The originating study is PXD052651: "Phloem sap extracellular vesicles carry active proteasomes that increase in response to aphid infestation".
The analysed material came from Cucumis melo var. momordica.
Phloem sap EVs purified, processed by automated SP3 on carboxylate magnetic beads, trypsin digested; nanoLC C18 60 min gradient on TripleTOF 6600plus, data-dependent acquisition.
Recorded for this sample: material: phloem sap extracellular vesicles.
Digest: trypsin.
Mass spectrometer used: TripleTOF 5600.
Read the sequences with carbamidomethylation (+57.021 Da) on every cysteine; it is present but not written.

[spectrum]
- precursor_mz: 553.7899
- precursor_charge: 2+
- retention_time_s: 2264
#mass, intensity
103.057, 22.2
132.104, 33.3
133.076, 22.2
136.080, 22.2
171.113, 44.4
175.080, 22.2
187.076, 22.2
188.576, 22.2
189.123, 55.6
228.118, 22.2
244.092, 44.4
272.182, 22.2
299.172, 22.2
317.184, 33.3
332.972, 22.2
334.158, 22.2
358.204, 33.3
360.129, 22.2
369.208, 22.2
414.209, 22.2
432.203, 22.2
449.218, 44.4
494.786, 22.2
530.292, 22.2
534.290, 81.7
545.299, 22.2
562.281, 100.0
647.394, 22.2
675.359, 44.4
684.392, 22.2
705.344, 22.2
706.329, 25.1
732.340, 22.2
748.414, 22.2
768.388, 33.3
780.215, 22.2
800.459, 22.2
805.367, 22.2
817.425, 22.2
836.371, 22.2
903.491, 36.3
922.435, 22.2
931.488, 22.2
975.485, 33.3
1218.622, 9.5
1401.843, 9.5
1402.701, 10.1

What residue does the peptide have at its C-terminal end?
Leucine or isoleucine [L/I].

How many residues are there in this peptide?
Residues: 10.

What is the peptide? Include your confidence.
LGDYLIDQGL
How sure: very high

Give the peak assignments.
562.281: b5; 189.123: y2; 171.113: b2; 675.359: b6; 132.104: y1; 317.184: y3; 975.485: b9; 432.203: y4; 299.172: y3-H2O; 545.299: y5

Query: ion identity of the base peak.
m/z: 562.281 | Ion: b5 | Description: the first 5 residues (LGDYL), charge 1+